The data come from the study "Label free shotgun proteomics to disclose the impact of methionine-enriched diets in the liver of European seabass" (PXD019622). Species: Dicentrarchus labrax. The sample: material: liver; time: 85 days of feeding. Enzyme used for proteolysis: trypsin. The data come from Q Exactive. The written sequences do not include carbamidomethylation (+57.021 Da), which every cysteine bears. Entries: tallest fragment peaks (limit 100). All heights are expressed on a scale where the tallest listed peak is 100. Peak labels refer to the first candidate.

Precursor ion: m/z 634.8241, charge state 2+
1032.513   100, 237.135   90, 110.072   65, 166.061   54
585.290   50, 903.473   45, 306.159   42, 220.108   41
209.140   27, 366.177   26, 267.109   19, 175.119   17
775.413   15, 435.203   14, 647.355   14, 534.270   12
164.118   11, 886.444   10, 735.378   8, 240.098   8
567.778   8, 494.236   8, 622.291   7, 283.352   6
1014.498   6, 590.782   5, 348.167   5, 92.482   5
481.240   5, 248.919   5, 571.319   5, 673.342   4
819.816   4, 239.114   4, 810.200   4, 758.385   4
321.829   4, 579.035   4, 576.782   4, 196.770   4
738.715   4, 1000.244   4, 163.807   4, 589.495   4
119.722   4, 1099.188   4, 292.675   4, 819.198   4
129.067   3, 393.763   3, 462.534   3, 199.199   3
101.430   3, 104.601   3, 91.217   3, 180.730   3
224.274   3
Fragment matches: y1 +R 175.119, y2 +M 306.159, y3 +E 435.203, y4 +V 534.270, y5 +L 647.355, y6 +Q 775.413, y7 +Q 903.473, y8 +E 1032.513, y9++ +H 585.290, b2 +VH 237.135, b3 +E 366.177, b4 +Q 494.236, b5 +Q 622.291, b6 +L 735.378, y6-NH3 758.385, y7-NH3 886.444, y8-H2O 1014.498, y9-NH3++ 576.782, b3-H2O 348.167, a2 209.140, int. HE-CO 239.114, int. HE 267.109, imm H 110.072
Leading candidate: VHEQQLVEMR
Probability correct: 99%
Elemental formula: C53H89N17O17S
Calculated monoisotopic mass: 1267.6343 Da
Mass error: -0.5 ppm
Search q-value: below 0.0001